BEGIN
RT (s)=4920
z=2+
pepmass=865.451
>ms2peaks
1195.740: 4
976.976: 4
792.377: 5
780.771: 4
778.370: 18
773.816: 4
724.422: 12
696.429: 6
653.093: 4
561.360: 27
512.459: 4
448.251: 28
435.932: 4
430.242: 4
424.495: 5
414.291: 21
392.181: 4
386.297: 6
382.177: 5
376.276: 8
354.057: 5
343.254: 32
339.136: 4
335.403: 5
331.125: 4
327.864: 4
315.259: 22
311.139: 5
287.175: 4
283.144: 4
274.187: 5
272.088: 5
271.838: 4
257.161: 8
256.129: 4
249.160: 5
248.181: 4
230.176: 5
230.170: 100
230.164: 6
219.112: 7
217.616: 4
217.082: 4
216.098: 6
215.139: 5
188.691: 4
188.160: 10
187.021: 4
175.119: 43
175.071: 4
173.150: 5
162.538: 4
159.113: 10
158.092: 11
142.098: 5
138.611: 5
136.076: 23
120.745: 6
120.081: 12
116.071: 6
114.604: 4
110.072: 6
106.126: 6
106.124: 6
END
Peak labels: 175.119 y1 +R, 274.187 y2 +V, 448.251 y4 +SS, 778.370 y7 +SQD, 343.254 b1 +(+229.16)-L, 414.291 b2 +A, 561.360 b3 +F, 724.422 b4 +Y, 158.092 y1-17, 257.161 y2-17, 430.242 y4-18, 315.259 a1, 386.297 a2, 696.429 a4, 175.071 internal-SS, 216.098 internal-SQ, 219.112 internal-AF, 283.144 internal-FY-28, 311.139 internal-FY, 331.125 internal-DSQ, 382.177 internal-AFY, 392.181 internal-YID, 120.081 F immonium, 136.076 Y immonium, 230.170 intact tag
Proposed peptide: (+229.16)-LAFYIDSQDSSVR
Confidence in the match: 0.99
Close rivals: none
Chemical formula: C74[13C]4H121N18[15N]O25 | Calculated mass: 1728.8886 Da | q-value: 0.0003 | Protein: Integrator complex subunit 4 (IntS4, Q9W3E1) | Position in protein: 257-269 | Taxon: Drosophila melanogaster | Stretches of unproven order: I5-D6, S7-D9

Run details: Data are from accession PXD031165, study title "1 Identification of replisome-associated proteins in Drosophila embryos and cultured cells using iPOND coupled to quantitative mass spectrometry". Sampled organism(s): Drosophila melanogaster. Recorded for this sample: material: whole embryos; time: 3-5 h after egg laying (post-MZT); extract: iPOND streptavidin pull-down of EdU-labelled nascent chromatin; multiplexed conditions: EdU pulse and thymidine chase replicates. Proteins were digested with trypsin. These are HCD spectra.